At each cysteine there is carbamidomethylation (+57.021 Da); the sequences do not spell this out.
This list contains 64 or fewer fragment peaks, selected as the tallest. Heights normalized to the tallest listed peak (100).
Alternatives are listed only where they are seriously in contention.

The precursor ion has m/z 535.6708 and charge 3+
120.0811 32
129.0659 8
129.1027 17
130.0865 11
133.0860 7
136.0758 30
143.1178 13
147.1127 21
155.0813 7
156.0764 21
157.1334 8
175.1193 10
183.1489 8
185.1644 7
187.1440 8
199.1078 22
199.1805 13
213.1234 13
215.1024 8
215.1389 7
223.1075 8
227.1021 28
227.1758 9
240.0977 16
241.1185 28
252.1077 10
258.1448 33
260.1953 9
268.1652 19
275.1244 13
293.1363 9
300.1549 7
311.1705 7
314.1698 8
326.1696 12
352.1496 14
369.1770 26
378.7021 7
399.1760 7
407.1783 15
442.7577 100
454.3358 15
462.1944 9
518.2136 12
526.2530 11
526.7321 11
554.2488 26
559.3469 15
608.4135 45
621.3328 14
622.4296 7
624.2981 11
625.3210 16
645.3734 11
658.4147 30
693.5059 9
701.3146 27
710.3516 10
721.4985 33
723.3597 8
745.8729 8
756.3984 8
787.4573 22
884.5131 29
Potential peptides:
- KLLVPGLPEVAEVIK (0.99)
Error: -0.4 ppm
Source protein: DUF1907 domain-containing protein (PSYICH_LOCUS12050, A0A9P0D0Y3)
Protein positions: 32-46
Species: Psylliodes chrysocephalus
Measured neutral mass: 1603.991 Da
Residues the ladder does not order: K1-V4, P5-G6, A11-V13
Identified fragments:
442.76,y8(2+)
608.41,b6
721.50,b7
658.41,y6
884.51,y8
787.46,y7
147.11,y1
268.17,int(PGL)
129.10,y1-H2O
625.32,int(PEVAEV)
454.34,b4
559.35,y5
326.17,int(PEV)
130.09,y1-NH3
526.25,int(PEVAE)
693.51,a7
260.20,y2
300.15,int(EVA)

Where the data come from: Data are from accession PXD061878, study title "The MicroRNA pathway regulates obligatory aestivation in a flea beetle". The sample material stems from Psylliodes chrysocephalus. Digest: trypsin. MS/MS on Q Exactive, fragmentation by HCD.